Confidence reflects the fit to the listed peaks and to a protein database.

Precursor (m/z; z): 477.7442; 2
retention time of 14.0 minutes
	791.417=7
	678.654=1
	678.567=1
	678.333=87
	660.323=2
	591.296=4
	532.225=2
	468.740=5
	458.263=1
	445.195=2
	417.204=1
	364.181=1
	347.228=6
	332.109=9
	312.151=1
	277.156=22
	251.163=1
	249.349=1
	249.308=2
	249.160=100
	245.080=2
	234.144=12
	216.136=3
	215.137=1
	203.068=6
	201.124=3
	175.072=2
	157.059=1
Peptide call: YISDELSK, very high, 98%
PTMs: none | Chemical formula: C42H67N9O16 | Monoisotopic mass: 953.4706 Da | Mass error: +3.4 ppm | Bonds covered: 5 of 7 | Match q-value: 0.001 | Taxon: Akkermansia muciniphila | Order not shown by the fragments: D4-E5, S7-K8
Identified fragments: SD-CO internal 175.072, IS internal 201.124, SD internal 203.068, y2-H2O 216.136, y2 234.144, a2 249.160, b2 277.156, SDE internal 332.109, y3 347.228, b3 364.181, ISDE internal 445.195, y4-H2O 458.263, prec-H2O++ 468.740, y5 591.296, y6-H2O 660.323, y6 678.333, y7 791.417

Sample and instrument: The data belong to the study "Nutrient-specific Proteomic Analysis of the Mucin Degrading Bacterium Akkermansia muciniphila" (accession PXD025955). The sample comes from Akkermansia muciniphila ATCC BAA-835. Sample conditions: strain: ATCC BAA-835; material: whole cells. The sample was digested using trypsin.